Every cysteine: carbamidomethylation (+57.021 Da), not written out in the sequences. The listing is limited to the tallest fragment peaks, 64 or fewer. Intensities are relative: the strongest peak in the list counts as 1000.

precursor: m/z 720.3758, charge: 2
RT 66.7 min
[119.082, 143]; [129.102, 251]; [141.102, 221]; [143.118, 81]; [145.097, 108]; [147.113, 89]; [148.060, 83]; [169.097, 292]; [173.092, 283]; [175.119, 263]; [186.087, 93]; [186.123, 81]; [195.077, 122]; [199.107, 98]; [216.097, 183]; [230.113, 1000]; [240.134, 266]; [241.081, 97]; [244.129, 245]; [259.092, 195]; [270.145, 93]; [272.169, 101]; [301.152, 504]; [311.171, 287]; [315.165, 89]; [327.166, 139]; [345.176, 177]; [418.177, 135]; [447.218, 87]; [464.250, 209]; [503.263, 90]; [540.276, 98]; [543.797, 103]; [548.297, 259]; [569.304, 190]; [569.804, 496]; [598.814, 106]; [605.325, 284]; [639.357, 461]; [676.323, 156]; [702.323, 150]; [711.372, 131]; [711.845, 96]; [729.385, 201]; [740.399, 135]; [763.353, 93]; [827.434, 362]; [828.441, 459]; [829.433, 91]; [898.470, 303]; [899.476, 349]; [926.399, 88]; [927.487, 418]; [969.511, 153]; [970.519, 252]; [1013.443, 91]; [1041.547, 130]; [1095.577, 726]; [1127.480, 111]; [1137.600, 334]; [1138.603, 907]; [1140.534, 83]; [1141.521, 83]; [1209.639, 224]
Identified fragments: a2 145.097 | b2 173.092 | y1 175.119 | b3 244.129 | ATP internal 270.145 | b4-H2O 327.166 | b4 345.176 | y4-NH3 447.218 | y4 464.250 | y11++ 548.297 | y12++ 598.814 | b8 711.372 | y7 729.385 | y9 927.487 | y11 1095.577
Call: TAATPAPTPAPSTTR
Conf.: near certain
Mods: none; Molecular formula: C61H102N18O22; Bond coverage: 7 of 14; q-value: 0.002; Precursor neutral mass: 1438.737 Da; Cleavage: one end was not made by the enzyme

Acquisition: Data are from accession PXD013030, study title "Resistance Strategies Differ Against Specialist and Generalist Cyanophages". Sample conditions: organism: Synechococcus; treatment: cyanophage infection. Digestion of the proteins employed trypsin. Fragmentation by HCD; spectra measured on Q Exactive.